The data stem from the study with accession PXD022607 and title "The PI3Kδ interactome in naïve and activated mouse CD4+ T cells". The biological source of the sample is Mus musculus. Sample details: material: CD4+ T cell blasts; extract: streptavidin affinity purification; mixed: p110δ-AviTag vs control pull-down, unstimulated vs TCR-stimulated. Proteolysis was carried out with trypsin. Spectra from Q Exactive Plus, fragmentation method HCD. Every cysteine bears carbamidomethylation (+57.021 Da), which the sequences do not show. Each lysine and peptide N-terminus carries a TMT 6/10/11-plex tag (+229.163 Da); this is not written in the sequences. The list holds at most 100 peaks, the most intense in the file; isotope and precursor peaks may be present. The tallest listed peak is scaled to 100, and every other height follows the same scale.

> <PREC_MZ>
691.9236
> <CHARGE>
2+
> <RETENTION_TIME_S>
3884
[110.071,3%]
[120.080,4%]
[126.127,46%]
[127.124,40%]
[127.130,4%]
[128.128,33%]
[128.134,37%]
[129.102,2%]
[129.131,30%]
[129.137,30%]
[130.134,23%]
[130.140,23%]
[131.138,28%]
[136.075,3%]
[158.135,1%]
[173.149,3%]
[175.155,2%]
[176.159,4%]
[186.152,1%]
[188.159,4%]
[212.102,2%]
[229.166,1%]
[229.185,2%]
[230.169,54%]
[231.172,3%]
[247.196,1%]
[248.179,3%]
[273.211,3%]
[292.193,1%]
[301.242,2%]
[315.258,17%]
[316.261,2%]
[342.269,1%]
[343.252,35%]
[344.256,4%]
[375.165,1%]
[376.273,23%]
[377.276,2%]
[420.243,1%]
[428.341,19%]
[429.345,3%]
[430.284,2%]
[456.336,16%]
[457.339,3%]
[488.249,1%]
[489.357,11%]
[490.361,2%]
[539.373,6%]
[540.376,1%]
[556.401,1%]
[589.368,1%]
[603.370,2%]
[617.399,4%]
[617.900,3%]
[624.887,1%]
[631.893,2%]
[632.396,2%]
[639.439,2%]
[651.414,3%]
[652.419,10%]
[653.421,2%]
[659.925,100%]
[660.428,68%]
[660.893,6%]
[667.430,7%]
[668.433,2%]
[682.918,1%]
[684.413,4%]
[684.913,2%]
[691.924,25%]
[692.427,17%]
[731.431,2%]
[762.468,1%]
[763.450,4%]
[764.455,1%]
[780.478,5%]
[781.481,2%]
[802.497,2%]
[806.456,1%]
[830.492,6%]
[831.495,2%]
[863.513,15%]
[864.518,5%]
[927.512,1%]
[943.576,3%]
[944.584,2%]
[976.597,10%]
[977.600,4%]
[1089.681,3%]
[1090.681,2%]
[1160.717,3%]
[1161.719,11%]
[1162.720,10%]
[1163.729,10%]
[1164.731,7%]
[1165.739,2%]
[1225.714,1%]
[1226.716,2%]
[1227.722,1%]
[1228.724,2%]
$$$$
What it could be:
- LIM(+15.99)QYLK (99%)
Modified residues: oxidation on M3
Elemental formula: C59[13C]8H113N11[15N]2O15S
Calculated monoisotopic mass: 1381.8409 Da
Cleavages seen: 6 of 6
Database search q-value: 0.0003
Measured neutral mass: 1381.833 Da
Order not fixed by the main ion series: none
Explained peaks: precursor-CH4SO^2+ (659.925), precursor-CH4SO^2+ isotope (660.428), cleaved tag (230.169), reporter ion (126.127), reporter ion (127.124), reporter ion (128.134), b1 (343.252), reporter ion (128.128), reporter ion (129.131), reporter ion (129.137), reporter ion (131.138), precursor^2+ (691.924), reporter ion (130.140), reporter ion (130.134), y1 (376.273), a2 (428.341), a1 (315.258), precursor^2+ isotope (692.427), b2 (456.336), y5-CH4SO (863.513), y2 (489.357), y6-CH4SO (976.597), y3 (652.419), b4-CH4SO (667.430), b3-CH4SO (539.373), b5-CH4SO (830.492), y4 (780.478), y5-CH4SO isotope (864.518), y4-NH3 (763.450), b1 isotope (344.256), y6-CH4SO isotope (977.600), reporter ion (127.130), immonium Y (136.075), cleaved tag isotope (231.172), a2 isotope (429.345), b2 isotope (457.339), b6-CH4SO (943.576), y4 isotope (781.481), b5-CH4SO isotope (831.495), y1 isotope (377.276), a1 isotope (316.261), b3 (603.370), y3 isotope (653.421), b4-CH4SO isotope (668.433), b6-CH4SO isotope (944.584), y2 isotope (490.361), b4 (731.431), y5 (927.512), b3-CH4SO isotope (540.376), y4-NH3 isotope (764.455), y4-H2O (762.468), precursor-H2O^2+ (682.918)